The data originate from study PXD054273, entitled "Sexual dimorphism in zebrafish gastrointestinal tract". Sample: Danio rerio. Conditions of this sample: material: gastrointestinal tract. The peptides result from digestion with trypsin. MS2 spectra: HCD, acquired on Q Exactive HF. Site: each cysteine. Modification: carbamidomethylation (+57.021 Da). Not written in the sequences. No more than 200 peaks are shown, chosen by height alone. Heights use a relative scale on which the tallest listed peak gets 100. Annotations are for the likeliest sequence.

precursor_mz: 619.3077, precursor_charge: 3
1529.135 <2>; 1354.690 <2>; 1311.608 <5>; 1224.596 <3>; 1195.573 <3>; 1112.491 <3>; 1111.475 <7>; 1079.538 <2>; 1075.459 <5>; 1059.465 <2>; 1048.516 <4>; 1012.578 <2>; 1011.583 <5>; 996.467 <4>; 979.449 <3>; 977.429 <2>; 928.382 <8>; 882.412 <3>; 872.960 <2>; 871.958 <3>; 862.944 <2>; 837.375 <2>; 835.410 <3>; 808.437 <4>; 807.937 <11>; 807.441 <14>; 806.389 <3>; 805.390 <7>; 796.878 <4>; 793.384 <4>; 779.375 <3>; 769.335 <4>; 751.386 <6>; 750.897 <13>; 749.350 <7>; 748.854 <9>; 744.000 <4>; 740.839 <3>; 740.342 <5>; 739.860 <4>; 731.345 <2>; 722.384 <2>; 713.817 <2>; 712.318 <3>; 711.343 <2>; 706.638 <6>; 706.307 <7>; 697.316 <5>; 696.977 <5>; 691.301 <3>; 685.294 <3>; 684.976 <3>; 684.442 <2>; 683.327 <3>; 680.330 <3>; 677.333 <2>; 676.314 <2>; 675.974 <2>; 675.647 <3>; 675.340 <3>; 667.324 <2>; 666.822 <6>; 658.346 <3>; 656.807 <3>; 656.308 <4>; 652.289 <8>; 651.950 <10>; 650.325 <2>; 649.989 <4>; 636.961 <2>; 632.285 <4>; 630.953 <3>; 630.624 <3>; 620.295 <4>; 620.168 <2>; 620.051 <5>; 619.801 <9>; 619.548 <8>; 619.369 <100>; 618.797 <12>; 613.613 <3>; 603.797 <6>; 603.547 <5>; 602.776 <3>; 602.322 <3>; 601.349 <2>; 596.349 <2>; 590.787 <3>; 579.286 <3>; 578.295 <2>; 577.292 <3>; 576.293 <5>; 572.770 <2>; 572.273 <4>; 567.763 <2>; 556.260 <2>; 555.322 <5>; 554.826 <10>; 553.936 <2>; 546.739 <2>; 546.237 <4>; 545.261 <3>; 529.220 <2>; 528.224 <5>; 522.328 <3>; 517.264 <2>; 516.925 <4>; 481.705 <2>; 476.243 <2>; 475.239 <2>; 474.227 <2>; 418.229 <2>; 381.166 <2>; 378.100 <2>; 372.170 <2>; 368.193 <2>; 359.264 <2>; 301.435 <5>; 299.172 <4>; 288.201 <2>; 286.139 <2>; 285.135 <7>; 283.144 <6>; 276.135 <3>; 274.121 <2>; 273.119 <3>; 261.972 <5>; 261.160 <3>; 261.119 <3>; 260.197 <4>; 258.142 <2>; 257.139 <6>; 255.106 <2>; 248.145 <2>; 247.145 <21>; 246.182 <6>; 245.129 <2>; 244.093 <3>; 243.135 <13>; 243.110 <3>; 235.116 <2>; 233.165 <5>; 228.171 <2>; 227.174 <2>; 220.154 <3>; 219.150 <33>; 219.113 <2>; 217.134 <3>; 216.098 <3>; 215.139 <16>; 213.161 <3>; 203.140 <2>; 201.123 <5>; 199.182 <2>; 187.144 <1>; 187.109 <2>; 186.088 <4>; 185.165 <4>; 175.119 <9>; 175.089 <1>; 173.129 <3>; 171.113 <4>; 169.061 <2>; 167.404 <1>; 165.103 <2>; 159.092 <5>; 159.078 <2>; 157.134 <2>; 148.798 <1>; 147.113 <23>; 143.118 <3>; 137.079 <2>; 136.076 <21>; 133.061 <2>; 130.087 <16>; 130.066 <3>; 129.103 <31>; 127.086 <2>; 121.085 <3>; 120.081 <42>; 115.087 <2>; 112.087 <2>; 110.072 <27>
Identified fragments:
- 133.06: y(1)
- 261.12: y(2)
- 632.29: y(5)
- 769.34: y(6)
- 882.41: y(7)
- 996.47: y(8)
- 1111.48: y(9)
- 556.26: y(9)²⁺
- 1224.60: y(10)
- 1311.61: y(11)
- 656.31: y(11)²⁺
- 748.85: y(13)²⁺
- 805.39: y(14)²⁺
- 247.15: b(2)
- 243.11: y(2)-H2O
- 244.09: y(2)-NH3
- 528.22: y(4)-NH3
- 979.45: y(8)-NH3
- 603.80: y(10)-H2O²⁺
- 711.34: y(12)-H2O²⁺
- 740.34: y(13)-NH3²⁺
- 796.88: y(14)-NH3²⁺
- 219.15: a(2)
- 273.12: int. GQS
- 299.17: int. LGQ
- 372.17: int. SHF
- 475.24: int. LHSH
- 110.07: H immonium
- 120.08: F immonium
- 121.09: F immonium iso1
- 220.15: a(2) iso1
- 656.81: y(11)²⁺ iso1
- 740.84: y(13)-NH3²⁺ iso1
- 749.35: y(13)²⁺ iso1
Potential peptides:
* VFLGQSIDNLHSHFQN (confidence 99%)
Precursor mass error: -0.0 ppm
Matched intensity: 25%
Bonds covered: 11 of 15
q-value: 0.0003
Protein's organism: Danio rerio
Observed mass: 1854.901 Da